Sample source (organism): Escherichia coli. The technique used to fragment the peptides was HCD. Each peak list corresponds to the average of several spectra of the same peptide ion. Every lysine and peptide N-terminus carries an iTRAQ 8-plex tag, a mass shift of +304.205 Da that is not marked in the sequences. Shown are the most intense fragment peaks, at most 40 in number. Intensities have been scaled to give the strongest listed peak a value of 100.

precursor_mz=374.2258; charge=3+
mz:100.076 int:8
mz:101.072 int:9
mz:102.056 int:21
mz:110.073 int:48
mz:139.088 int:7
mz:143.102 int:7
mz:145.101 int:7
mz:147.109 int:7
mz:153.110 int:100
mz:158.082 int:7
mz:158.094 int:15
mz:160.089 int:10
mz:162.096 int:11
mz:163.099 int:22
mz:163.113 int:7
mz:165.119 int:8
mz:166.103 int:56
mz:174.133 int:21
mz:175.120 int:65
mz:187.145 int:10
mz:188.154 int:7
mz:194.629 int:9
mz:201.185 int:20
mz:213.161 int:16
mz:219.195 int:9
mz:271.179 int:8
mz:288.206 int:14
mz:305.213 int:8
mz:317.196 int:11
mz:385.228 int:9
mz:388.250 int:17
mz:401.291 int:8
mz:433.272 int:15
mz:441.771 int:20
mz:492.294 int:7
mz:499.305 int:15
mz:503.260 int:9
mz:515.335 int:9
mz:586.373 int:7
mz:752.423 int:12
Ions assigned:
y1 +R: 175.12
y2 +I: 288.21
y3 +I: 401.29
y4 +N: 515.34
y5 +A: 586.37
y1-NH3: 158.09
y2-NH3: 271.18
immonium E: 102.06
intact tag: 305.21
Interpretation: TEANIIR
Posterior probability: 99%
PTMs: only the fixed ones
Bonds covered: 5 of 6
Order not shown by the fragments: T1-E2